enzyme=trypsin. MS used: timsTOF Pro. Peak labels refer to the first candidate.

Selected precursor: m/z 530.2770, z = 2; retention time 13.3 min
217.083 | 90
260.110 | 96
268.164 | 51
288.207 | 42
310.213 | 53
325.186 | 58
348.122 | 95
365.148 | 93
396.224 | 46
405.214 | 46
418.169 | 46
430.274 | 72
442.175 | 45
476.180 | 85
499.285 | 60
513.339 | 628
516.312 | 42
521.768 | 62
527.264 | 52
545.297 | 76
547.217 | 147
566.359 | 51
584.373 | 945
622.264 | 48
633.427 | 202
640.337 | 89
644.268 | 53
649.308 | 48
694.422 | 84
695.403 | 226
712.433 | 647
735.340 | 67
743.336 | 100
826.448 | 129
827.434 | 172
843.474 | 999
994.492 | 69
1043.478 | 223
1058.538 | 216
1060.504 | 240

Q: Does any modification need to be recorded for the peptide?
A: The answer is no.

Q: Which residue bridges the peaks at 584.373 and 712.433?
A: The step is 128.060; glutamine (Q) has residue mass 128.059 and matches it.

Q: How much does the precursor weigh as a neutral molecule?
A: Mass (neutral) 1058.539 Da, computed as (m/z − 1.00728) × 2.

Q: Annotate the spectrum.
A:
513.339	y5
584.373	y6
712.433	y7
843.474	y8
217.083	b2
348.122	b3
476.180	b4
547.217	b5
644.268	b6
743.336	b7
695.403	y7-NH3
826.448	y8-NH3
521.768	precursor-NH3²⁺
268.164	internal APV
310.213	internal PVL
396.224	internal QAPV

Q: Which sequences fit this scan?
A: SEMQAPVLGK, near certain

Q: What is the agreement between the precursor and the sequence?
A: Referenced to the computed m/z of 530.2788, the error is -3.4 ppm.

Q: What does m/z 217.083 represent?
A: The peak at m/z 217.083 comes from b2, that is, the first 2 residues (SE), charge 1+.

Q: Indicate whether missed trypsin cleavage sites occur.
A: Zero missed sites.

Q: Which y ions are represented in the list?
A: y5, y6, y7 and y8.